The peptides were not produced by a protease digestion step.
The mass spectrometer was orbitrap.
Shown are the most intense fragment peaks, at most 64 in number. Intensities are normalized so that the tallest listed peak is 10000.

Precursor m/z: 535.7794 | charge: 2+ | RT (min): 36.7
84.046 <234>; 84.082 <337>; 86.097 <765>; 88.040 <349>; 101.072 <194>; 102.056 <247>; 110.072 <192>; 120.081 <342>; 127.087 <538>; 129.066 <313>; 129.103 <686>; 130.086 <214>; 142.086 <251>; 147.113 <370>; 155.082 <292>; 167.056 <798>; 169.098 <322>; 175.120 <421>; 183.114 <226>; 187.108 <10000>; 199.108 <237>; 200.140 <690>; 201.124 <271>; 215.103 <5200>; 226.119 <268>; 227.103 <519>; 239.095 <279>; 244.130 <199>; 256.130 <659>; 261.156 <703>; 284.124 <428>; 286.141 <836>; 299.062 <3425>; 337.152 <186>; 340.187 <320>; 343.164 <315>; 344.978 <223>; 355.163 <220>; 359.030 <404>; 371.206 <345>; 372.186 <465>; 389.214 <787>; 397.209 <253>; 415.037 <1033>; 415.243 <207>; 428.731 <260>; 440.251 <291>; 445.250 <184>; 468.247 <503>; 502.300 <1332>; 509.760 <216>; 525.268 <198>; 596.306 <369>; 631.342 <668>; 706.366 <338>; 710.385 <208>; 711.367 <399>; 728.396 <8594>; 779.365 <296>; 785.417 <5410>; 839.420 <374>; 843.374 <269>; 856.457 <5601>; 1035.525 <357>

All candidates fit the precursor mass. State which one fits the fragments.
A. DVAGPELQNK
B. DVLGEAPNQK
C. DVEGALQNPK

A = DVAGPELQNK.

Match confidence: 99%
Annotation:
m/z 84.05: immonium E-H2O
m/z 84.08: immonium K-NH3
m/z 86.10: immonium L/I
m/z 88.04: a1
m/z 101.07: immonium Q
m/z 102.06: immonium E
m/z 127.09: int(GP-CO)
m/z 129.07: int(AG)
m/z 129.10: y1-H2O
m/z 130.09: y1-NH3
m/z 147.11: y1
m/z 155.08: int(GP)
m/z 187.11: a2
m/z 199.11: int(PE-CO)
m/z 215.10: b2
m/z 226.12: int(AGP)
m/z 227.10: int(PE)
m/z 244.13: y2-NH3
m/z 261.16: y2
m/z 284.12: int(GPE)
m/z 286.14: b3
m/z 340.19: int(PEL)
m/z 343.16: b4
m/z 355.16: int(AGPE)
m/z 371.21: y3-H2O
m/z 372.19: y3-NH3
m/z 389.21: y3
m/z 397.21: int(GPEL)
m/z 428.73: y8^2
m/z 468.25: int(PELQ)
m/z 502.30: y4
m/z 631.34: y5
m/z 710.39: y6-H2O
m/z 711.37: y6-NH3
m/z 728.40: y6
m/z 785.42: y7
m/z 839.42: y8-NH3
m/z 856.46: y8